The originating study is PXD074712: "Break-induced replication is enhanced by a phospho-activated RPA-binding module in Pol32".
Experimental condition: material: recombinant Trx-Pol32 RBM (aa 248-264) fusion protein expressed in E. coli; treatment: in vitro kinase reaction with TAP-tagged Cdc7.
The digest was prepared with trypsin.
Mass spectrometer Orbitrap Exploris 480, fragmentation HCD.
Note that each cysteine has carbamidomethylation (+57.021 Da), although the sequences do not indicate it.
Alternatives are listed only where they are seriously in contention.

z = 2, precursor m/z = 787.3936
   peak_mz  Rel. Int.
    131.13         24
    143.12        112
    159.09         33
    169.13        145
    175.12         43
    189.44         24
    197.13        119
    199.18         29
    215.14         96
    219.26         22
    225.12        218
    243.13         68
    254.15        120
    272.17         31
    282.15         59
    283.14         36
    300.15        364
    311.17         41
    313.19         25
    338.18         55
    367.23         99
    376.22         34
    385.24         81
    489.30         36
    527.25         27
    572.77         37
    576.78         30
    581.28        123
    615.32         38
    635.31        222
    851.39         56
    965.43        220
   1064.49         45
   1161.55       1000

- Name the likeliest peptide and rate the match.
  ELGIPVNSEPAEYR
Probability: 99%
Close rivals: -

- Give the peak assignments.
  169.13 internal PV-CO, 175.12 y1, 197.13 internal PV, 215.14 a2, 225.12 b2-H2O, 243.13 b2, 282.15 b3-H2O, 300.15 b3, 311.17 internal PVN, 338.18 y2, 367.23 internal GIPV, 527.25 internal PVNSE, 572.77 y10-NH3++, 581.28 y10++, 635.31 y5, 851.39 y7, 965.43 y8, 1064.49 y9, 1161.55 y10

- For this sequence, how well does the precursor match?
  Computed m/z 787.3965, giving -3.6 ppm error.

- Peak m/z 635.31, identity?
  m/z 635.31 is due to y5, that is, the last 5 residues (PAEYR), charge 1+.

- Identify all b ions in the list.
  b2 and b3.

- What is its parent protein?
  ATP-dependent RNA helicase HrpA (hrpA, P43329, Escherichia coli), residues 607 to 620.